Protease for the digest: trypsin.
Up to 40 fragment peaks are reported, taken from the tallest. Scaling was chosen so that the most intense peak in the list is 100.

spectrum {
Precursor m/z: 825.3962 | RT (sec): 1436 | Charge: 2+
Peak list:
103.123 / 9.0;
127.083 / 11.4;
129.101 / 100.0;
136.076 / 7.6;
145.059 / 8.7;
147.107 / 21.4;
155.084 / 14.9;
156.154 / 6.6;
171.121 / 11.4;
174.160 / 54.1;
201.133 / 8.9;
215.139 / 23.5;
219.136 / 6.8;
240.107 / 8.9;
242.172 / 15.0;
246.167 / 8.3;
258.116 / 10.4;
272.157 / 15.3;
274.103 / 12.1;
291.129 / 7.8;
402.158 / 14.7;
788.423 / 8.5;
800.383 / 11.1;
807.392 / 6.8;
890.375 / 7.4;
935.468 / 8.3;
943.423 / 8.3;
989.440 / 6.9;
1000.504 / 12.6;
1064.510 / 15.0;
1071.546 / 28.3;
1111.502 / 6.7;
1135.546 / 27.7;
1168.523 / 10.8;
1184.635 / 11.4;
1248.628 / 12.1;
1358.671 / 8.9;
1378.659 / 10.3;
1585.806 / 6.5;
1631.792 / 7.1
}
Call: SGEQLAEM[Oxidation]YHELVK
Assignment confidence: 99%
Mods: oxidation on M8 | Formula: C71H112N18O25S | Theoretical neutral mass: 1648.7767 Da | Cleavages seen: 7 of 13 | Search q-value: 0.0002 | Observed mass: 1648.778 Da | Order not shown by the fragments: S1-G2, Y9-K14
Fragment matches: y6 at 788.42, y7 at 935.47, y8 at 1064.51, y9 at 1135.55, y10 at 1248.63, b2 at 145.06, b3 at 274.10, b4 at 402.16, y1-H2O at 129.10, y8-CH4SO at 1000.50, y9-CH4SO at 1071.55, y10-CH4SO at 1184.64, y11-H2O at 1358.67, immonium Y at 136.08